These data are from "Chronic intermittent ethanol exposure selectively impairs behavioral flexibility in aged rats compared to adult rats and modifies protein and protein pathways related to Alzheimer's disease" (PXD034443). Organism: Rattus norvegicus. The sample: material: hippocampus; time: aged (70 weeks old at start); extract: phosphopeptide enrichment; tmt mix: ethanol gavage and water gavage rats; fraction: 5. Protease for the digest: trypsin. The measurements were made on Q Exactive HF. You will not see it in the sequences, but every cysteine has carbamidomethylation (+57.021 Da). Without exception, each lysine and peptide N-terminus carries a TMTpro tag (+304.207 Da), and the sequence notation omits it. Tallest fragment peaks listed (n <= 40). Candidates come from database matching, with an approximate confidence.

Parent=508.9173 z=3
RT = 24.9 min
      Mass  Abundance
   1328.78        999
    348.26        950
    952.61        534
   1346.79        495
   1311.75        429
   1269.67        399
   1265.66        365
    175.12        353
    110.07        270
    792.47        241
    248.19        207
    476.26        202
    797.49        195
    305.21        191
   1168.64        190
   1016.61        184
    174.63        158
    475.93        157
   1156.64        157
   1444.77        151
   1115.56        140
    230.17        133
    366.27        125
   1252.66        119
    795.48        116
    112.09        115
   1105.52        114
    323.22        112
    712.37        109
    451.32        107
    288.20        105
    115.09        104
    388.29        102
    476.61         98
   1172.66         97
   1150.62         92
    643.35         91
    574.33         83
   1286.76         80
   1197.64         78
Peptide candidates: {"RRS[Phospho]S[Phospho]AASLGR": "likely, 75%", "RRS[Phospho]SAAS[Phospho]LGR": "long shot, 10%"}
Protein: Arf-GAP with GTPase, ANK repeat and PH domain-containing protein 2 (Agap2, Q8CGU4) | Protein positions: 1169-1178 | Organism: Rattus norvegicus | Precursor neutral mass: 1523.730 Da
Ions assigned for the leading candidate: 112.09 [Imm-R-NH3]; 175.12 [y1+]; 305.21 [cleaved tag]; 476.26 [p-H3PO4+++]; 574.33 [y6+]; 643.35 [y7-H3PO4+]; 1252.66 [b9-H3PO4+]